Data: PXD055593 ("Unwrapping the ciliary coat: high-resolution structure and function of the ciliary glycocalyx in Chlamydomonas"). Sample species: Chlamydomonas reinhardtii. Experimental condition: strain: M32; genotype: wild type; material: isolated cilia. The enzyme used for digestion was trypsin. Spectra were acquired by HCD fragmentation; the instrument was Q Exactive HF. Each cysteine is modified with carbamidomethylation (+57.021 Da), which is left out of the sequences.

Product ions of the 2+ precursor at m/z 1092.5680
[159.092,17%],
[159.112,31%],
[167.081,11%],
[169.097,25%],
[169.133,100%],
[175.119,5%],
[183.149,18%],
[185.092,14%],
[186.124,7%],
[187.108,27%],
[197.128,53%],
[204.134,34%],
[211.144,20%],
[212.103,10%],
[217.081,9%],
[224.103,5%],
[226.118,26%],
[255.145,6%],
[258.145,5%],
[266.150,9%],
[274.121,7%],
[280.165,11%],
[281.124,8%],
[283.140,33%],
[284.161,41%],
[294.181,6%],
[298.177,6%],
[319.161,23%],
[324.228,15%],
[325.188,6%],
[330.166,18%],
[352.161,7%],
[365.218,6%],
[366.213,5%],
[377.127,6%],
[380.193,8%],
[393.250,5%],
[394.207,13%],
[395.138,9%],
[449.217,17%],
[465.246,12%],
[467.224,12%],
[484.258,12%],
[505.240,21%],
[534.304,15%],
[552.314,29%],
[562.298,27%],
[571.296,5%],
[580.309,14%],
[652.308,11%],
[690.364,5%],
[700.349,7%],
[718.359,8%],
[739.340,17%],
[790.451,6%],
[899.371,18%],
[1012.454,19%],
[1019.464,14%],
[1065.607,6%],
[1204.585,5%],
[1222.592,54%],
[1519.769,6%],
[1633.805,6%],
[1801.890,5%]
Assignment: SVPVPAGGPSLPILCSFWDGK (very strong)
Monoisotopic mass: 2183.1085 Da; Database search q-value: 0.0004; Neutral mass: 2183.121 Da
What each peak is:
159.09	imm(W)
159.11	a2
169.10	b2-H2O
186.12	y2-H2O
187.11	b2
204.13	y2
212.10	int(GGP)
226.12	int(PAG)
266.15	b3-H2O
280.17	int(PSL-H2O)
283.14	int(PAGG)
284.16	b3
294.18	int(PVP)
298.18	int(PSL)
319.16	y3
324.23	int(LPI)
325.19	int(VPAG)
365.22	b4-H2O
377.13	int(CSF-H2O)
380.19	int(PAGGP)
393.25	int(VPVP)
395.14	int(CSF)
467.22	int(PAGGPS)
484.26	int(PILC)
505.24	y4
652.31	y5
718.36	int(PILCSF)
739.34	y6
899.37	y7
1012.45	y8
1204.59	y10-H2O
1222.59	y10
1519.77	y13
1633.81	y15
1801.89	y17